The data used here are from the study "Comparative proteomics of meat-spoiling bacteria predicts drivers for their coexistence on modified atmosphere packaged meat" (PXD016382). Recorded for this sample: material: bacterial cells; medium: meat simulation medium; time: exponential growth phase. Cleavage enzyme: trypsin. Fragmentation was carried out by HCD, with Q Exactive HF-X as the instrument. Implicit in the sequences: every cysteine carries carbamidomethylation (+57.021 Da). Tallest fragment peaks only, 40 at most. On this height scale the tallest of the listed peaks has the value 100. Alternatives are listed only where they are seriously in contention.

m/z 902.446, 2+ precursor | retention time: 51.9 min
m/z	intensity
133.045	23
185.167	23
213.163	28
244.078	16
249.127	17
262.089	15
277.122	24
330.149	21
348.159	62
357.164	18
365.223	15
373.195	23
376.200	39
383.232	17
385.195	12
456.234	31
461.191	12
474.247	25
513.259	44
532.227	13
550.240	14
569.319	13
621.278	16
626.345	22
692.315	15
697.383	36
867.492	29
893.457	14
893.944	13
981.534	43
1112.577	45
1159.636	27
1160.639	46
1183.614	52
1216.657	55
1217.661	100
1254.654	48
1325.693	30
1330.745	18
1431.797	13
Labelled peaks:
376.200 y4
513.259 y5 +H
626.345 y6 +L
697.383 y7 +A
867.492 y9 +GI
981.534 y10 +N
1112.577 y11 +M
1183.614 y12 +A
1254.654 y13 +A
1325.693 y14 +A
277.122 b2 +EF
348.159 b3 +A
550.240 b5 +MA
621.278 b6 +A
692.315 b7 +A
330.149 b3-H2O
461.191 b4-H2O
532.227 b5-H2O
249.127 a2
Proposed peptide: EFAMAAAMNGIALHGGSR
Probability correct: 0.99
Molecular formula: C76H122N24O23S2
Theoretical neutral mass: 1802.8556 Da
Share of listed intensity explained: 52%
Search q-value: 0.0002
Organism: Carnobacterium maltaromaticum
Residues whose order the peaks leave open: E1-F2, G10-I11, G15-R18
Looks chimeric with: IVCTIGPASESVETLVK (2+, m/z 901.99): b2 213.163, b3 373.195, b4 474.247, y11 1159.636, y12 1216.657